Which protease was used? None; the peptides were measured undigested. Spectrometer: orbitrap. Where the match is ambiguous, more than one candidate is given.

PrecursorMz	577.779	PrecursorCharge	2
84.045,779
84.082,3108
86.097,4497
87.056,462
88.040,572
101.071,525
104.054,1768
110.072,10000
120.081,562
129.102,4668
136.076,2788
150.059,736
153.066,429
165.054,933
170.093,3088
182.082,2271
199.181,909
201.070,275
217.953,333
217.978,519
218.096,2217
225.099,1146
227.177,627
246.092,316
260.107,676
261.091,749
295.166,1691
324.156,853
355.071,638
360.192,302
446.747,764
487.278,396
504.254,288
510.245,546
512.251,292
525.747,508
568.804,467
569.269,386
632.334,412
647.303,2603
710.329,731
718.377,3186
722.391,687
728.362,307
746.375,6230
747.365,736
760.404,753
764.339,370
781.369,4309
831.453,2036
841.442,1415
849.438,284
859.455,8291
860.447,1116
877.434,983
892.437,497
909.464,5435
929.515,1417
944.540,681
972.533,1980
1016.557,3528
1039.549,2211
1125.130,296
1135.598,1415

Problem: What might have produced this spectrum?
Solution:
#1 NMKARFEQM	high

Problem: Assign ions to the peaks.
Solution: y1 150.059 | y5 710.329 | y6 781.369 | y7 909.464 | b2 246.092 | b7 877.434 | y2-H2O 260.107 | y2-NH3 261.091 | y6-NH3 764.339 | y7-NH3 892.437 | a1 87.056 | a2 218.096 | a7 849.438 | precursor-NH3++ 569.269 | E-H2O immonium 84.045 | K-NH3 immonium 84.082 | Q immonium 101.071 | M immonium 104.054 | F immonium 120.081
Likely also present: HSERHVLLY, 2+, precursor 577.31. Ions: y1 182.082 | b2 225.099 | y2 295.166 | b4 510.245 | b5 647.303 | b6 746.375 | b7 859.455 | y8 1016.557